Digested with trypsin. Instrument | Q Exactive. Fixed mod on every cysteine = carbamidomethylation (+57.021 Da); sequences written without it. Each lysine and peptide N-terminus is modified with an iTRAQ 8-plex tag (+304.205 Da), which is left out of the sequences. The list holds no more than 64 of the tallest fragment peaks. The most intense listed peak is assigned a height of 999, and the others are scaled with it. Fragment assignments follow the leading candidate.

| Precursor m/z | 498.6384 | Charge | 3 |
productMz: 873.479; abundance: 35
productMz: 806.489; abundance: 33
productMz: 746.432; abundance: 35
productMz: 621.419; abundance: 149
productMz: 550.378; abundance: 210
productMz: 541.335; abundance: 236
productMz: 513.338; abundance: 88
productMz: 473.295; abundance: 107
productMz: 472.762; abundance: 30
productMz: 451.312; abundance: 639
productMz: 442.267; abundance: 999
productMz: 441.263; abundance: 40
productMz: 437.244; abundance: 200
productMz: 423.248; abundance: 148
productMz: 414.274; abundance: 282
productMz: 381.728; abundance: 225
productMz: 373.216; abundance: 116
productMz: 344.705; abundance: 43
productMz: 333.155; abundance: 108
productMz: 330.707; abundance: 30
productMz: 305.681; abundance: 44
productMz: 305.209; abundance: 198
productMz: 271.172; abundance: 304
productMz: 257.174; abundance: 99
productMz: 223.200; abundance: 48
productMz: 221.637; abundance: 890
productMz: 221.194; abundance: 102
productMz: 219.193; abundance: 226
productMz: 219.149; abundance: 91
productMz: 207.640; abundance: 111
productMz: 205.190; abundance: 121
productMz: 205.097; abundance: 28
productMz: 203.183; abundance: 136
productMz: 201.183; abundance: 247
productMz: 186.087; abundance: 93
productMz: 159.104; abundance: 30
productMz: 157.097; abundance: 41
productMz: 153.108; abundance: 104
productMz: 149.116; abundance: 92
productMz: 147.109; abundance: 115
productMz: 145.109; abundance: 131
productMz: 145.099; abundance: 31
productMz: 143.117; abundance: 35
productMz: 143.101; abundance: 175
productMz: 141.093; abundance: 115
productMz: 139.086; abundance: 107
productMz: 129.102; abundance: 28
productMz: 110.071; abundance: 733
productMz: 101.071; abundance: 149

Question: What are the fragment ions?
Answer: 451.31 -> y1 +K | 550.38 -> y2 +V | 621.42 -> y3 +A | 806.49 -> y5 +GQ | 442.27 -> b1 +H | 221.64 -> b1^2 | 541.34 -> b2 +V | 271.17 -> b2^2 | 344.71 -> b3^2 +F | 373.22 -> b4^2 +G | 873.48 -> b5 +Q | 437.24 -> b5^2 | 472.76 -> b6^2 +A | 414.27 -> a1 | 513.34 -> a2 | 186.09 -> internal GQ | 205.10 -> internal FG | 333.16 -> internal FGQ | 101.07 -> imm. Q | 110.07 -> imm. H | 305.21 -> intact tag

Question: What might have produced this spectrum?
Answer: HVFGQAVK
Match confidence: very strong, 99%

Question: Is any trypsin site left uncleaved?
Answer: Missed sites: 0.

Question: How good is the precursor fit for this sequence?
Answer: Computed m/z 498.6398, giving -2.8 ppm error.